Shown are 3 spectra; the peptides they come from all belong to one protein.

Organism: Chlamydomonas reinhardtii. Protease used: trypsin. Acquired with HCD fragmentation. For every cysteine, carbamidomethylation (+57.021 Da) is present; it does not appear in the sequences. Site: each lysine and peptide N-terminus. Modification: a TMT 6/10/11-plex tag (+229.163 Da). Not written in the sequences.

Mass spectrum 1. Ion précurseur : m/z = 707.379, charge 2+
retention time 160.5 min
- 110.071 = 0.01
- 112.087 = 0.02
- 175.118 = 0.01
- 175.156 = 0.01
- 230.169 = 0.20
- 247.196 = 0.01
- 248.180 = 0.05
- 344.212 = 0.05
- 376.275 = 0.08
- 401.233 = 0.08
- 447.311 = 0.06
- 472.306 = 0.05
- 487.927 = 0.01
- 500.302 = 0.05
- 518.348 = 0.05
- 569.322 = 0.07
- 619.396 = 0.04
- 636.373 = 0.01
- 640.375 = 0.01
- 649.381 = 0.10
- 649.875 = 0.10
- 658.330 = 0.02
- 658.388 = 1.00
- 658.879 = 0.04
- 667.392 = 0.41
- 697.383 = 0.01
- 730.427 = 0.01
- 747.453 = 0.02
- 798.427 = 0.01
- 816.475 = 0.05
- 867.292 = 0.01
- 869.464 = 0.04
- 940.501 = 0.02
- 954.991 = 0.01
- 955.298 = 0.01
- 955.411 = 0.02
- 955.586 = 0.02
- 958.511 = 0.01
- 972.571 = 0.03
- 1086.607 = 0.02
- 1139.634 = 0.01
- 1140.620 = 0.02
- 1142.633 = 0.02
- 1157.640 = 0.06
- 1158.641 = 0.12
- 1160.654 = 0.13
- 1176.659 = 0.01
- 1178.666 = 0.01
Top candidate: NGVS[Phospho]QTAAK 99%
Annotated peaks: [(658.388, "precursor-H3PO4^2+"), (230.169, "tag ion"), (376.275, "y1"), (401.233, "b2"), (569.322, "b4-H3PO4"), (447.311, "y2"), (518.348, "y3"), (344.212, "b1"), (500.302, "b3"), (816.475, "y6-H3PO4"), (472.306, "a3"), (619.396, "y4"), (869.464, "b7-H3PO4"), (972.571, "y8-H3PO4"), (747.453, "y5"), (940.501, "b8-H3PO4"), (697.383, "b5-H3PO4"), (798.427, "b6-H3PO4"), (730.427, "y5-NH3")]

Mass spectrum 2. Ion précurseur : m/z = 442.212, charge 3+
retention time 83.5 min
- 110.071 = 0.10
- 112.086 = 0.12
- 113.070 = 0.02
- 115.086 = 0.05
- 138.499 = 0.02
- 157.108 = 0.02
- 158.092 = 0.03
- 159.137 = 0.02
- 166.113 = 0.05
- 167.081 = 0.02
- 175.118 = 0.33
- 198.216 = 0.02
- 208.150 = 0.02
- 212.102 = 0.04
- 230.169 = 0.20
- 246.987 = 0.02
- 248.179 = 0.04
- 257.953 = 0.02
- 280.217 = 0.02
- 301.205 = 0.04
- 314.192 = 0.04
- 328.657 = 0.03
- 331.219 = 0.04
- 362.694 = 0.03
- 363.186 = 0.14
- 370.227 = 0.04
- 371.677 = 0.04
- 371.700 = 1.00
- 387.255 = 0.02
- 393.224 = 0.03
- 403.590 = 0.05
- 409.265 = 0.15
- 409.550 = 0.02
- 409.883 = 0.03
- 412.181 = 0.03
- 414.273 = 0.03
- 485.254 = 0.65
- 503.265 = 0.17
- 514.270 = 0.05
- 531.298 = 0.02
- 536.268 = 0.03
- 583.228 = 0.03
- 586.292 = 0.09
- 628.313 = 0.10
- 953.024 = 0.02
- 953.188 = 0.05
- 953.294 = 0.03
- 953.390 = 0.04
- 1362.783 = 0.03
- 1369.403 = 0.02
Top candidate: AS[Phospho]DPNAERR 99%
Annotated peaks: [(371.700, "y6^2+"), (485.254, "b3-H3PO4"), (175.118, "y1"), (230.169, "tag ion"), (363.186, "y6-NH3^2+"), (112.086, "imm(R-NH3)"), (628.313, "y5-NH3"), (514.270, "y4-NH3"), (166.113, "y2^2+"), (370.227, "b2-H3PO4"), (212.102, "internal-PN"), (331.219, "y2"), (301.205, "b1"), (314.192, "y2-NH3"), (583.228, "b3"), (412.181, "internal-PNAE"), (362.694, "y6-H2O^2+"), (158.092, "y1-NH3"), (157.108, "y1-H2O"), (531.298, "y4"), (409.550, "precursor-H3PO4^3+")]

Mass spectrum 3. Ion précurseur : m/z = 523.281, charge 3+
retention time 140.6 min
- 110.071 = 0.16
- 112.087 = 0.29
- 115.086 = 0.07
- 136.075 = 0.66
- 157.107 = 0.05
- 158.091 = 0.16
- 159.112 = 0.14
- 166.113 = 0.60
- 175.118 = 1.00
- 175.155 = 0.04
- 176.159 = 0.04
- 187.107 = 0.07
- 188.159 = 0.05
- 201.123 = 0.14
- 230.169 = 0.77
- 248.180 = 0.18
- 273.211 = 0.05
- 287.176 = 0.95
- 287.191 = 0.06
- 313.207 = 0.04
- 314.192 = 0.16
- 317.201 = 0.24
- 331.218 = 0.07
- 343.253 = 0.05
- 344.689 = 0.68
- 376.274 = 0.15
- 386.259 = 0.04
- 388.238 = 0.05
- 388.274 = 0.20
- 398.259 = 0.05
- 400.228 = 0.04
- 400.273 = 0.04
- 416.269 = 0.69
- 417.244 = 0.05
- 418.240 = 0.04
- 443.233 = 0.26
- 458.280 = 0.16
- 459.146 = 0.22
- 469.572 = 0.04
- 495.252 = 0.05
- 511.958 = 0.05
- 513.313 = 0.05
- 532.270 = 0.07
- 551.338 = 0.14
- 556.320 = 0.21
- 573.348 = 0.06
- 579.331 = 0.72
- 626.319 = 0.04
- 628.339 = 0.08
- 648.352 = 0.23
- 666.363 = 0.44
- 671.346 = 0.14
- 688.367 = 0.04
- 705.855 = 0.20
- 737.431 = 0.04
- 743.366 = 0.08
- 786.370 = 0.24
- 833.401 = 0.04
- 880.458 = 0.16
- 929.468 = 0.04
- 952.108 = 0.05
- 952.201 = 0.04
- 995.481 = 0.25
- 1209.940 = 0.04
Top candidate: SVYSVDDLERR 99%
Annotated peaks: [(175.118, "y1"), (287.176, "y4^2+"), (230.169, "tag ion"), (579.331, "b3"), (416.269, "b2"), (344.689, "y5^2+"), (136.075, "imm(Y)"), (166.113, "y2^2+"), (666.363, "b4"), (112.087, "imm(R-NH3)"), (443.233, "y3-NH3"), (995.481, "b7"), (317.201, "b1"), (786.370, "y6-NH3"), (648.352, "b4-H2O"), (556.320, "y4-NH3"), (388.274, "a2"), (314.192, "y2-NH3"), (158.091, "y1-NH3"), (880.458, "b6"), (551.338, "a3"), (671.346, "y5-NH3"), (159.112, "internal-SV-CO"), (187.107, "internal-SV"), (331.218, "y2"), (573.348, "y4"), (157.107, "y1-H2O"), (398.259, "b2-H2O"), (495.252, "y8^2+"), (626.319, "y10^2+"), (688.367, "y5"), (313.207, "y2-H2O")]

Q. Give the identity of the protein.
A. Uncharacterized protein (CHLRE_12g484900v5, A0A2K3D1R4).

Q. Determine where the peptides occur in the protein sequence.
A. SVYSVDDLERR (170-180), ASDPNAERR (305-313), NGVSQTAAK (350-358).

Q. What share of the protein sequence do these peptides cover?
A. 5% of the sequence (29 out of 547 residues).